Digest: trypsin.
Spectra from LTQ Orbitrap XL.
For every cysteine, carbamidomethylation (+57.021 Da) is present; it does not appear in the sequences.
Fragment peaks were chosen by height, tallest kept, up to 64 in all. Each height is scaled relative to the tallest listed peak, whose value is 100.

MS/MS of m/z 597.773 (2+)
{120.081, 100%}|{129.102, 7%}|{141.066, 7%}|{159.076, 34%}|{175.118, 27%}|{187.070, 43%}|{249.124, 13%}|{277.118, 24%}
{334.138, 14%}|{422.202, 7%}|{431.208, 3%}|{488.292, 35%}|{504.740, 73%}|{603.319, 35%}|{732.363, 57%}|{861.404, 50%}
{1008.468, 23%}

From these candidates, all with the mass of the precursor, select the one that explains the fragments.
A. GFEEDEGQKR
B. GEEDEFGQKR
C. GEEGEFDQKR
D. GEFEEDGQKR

The answer is D, GEFEEDGQKR. Totals of matched b and y ions: 6 for A, 5 for B, 4 for C and 10 for D.

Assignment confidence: 0.99
Fragment ions: 175.118 (y1 +R), 488.292 (y4 +GQK), 603.319 (y5 +D), 732.363 (y6 +E), 861.404 (y7 +E), 431.208 (y7^2), 1008.468 (y8 +F), 504.740 (y8^2), 187.070 (b2 +GE), 334.138 (b3 +F), 422.202 (y7-18^2), 159.076 (a2), 249.124 (int. EF-28), 277.118 (int. EF), 120.081 (immonium F)